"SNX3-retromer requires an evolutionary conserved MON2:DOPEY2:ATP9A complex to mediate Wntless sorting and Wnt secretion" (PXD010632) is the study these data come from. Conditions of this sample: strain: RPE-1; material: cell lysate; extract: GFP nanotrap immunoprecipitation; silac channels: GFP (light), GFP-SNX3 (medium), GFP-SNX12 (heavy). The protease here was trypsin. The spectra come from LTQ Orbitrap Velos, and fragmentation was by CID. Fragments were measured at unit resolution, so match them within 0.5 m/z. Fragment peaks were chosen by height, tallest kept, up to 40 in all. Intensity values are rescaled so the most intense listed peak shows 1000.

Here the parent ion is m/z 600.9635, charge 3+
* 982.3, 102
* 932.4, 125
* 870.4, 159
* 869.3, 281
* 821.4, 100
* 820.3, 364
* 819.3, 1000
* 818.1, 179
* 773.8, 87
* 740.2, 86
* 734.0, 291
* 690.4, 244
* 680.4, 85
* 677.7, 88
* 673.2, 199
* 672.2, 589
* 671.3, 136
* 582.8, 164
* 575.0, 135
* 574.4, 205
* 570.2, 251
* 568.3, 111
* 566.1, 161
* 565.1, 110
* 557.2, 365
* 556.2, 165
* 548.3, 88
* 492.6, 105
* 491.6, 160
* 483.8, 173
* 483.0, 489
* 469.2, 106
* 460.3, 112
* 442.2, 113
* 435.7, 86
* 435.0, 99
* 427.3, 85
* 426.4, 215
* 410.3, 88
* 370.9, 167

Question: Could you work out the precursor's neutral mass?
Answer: Take the m/z, subtract 1.00728, multiply what remains by 3, and you get 1799.869 Da.

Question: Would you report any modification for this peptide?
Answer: Yes. Reportable: oxidation on M1, a heavy SILAC label on K2 and a heavy SILAC label on R14.

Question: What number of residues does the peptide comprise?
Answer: A total of 14 residues.

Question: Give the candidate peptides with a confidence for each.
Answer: M[Oxidation]K[Label:13C(6)15N(2)]LNTQEIFDDWAR[Label:13C(6)15N(4)]
Estimated confidence: very high, 99%

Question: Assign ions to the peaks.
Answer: 370.9 = b6++, 410.3 = y6++, 442.2 = y3+, 483.0 = b8-H2O++, 556.2 = b9-H2O++, 557.2 = y4+, 671.3 = b11-H2O++, 672.2 = y5+, 673.2 = y5+ 13C, 680.4 = b11++, 773.8 = b12++, 819.3 = y6+, 820.3 = y6+ 13C, 869.3 = b7+, 870.4 = b7+ 13C, 932.4 = y7+